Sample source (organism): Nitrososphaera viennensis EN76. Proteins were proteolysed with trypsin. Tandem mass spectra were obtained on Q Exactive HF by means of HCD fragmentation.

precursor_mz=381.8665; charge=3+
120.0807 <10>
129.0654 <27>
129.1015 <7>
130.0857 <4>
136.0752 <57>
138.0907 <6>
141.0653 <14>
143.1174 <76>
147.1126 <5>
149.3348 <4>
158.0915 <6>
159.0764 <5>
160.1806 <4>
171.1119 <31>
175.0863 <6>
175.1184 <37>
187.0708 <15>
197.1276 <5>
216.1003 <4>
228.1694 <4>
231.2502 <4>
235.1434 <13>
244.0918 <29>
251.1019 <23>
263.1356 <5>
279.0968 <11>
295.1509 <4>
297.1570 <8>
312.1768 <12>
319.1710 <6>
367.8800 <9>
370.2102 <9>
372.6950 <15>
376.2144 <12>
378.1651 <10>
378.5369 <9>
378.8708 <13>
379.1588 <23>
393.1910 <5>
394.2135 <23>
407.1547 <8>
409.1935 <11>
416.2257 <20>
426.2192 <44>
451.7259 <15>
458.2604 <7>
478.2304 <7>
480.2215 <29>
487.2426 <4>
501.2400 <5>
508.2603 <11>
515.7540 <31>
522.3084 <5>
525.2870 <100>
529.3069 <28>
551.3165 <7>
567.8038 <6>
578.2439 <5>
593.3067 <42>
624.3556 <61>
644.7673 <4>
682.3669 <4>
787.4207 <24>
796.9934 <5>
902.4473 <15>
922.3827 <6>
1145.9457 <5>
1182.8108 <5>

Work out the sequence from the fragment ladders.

The 3+ precursor at m/z 381.8665 corresponds to a neutral mass of 1142.578 Da.

With water plus a proton (19.018) as the starting point, the y ladder from the C-terminus reads:
y1 175.1184: +156.1006 = R
y2 312.1768: +137.0584 = H
y3 426.2192: +114.0424 = N
y4 525.2870: +99.0678 = V
y5 624.3556: +99.0686 = V
y6 787.4207: +163.0651 = Y
y7 902.4473: +115.0266 = D
Whole peptide (MH+) minus the last y ion: 241.14 = maybe L/I + Q; order not shown

These singly charged ions give only part of the sequence: {241.14}DYVVNHR.

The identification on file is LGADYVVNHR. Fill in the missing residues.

LGA weighs 241.143, for the gap of 241.14.
Total: 1142.583 Da calculated, 1142.578 Da from the precursor.

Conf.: very high
Assignments: 129.07 int GA, 136.08 Imm-Y, 143.12 a2, 158.09 y1-17, 159.08 int AD-28, 171.11 b2, 175.12 y1, 187.07 int AD, 235.14 int YV-28, 244.09 int GAD, 251.10 int DY-28, 263.14 int YV, 279.10 int DY, 295.15 y2-17, 312.18 y2, 378.17 int DYV, 394.21 y6^2+, 407.15 int GADY, 409.19 y3-17, 426.22 y3, 451.73 y7^2+, 487.24 y8^2+, 508.26 y4-17, 515.75 y9^2+, 525.29 y4, 624.36 y5, 787.42 y6, 902.45 y7